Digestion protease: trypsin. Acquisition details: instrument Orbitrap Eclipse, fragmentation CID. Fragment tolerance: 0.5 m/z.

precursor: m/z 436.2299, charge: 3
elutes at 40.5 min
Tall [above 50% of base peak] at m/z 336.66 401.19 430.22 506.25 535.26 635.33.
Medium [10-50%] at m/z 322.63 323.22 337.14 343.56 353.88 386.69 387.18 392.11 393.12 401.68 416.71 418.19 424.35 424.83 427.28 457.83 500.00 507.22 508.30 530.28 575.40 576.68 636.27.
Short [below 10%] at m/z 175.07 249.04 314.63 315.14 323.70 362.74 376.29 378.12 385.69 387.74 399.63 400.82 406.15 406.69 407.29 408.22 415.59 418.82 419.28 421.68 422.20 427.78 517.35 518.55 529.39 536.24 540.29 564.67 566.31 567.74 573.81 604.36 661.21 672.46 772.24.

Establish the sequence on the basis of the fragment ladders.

Precursor record: m/z 436.2299 | charge 3+ | neutral mass 1305.668 Da.

y-ion series, C-terminus onward, starting at 19.018 (water plus a proton):
y1 175.07: +156.05 = R
y3 393.12: +218.05 = a gap consistent with A + F, or A + M(+15.99), or M + S
y4 506.25: +113.13 = L/I
y5 635.33: +129.08 = E
y6 772.24: +136.91 = H
The gap from the last y ion to the whole peptide (MH+) is 534.44, which corresponds to a gap consistent with D + D, or E + T, or M + V, after taking off the terminal +304.21

Reading from the N-terminal end, the b series starts at a proton (1.007):
b1 406.15: +405.14 = T with the terminal +304.21
b2 535.26: +129.11 = E
b3 672.46: +137.20 = H

Putting the steps together: [TMTpro]-TEHEL[218.05 Da]R. This is not a full sequence. Leu and Ile weigh the same, so both are written L.

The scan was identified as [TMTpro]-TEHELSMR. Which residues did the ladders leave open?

Gap 218.05 -> SM (218.073)
Peptide mass: 1305.667 Da (calculated).

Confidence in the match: near certain, 99%
Peak annotations: 175.07 -> y_1; 336.66 -> b_3(2+); 387.18 -> y_6(2+); 393.12 -> y_3; 401.19 -> b_4(2+); 406.15 -> b_1; 430.22 -> parent-18(3+); 457.83 -> b_5(2+); 506.25 -> y_4; 517.35 -> b_2-18; 535.26 -> b_2; 536.24 -> b_2 13C; 635.33 -> y_5; 636.27 -> y_5 13C; 672.46 -> b_3; 772.24 -> y_6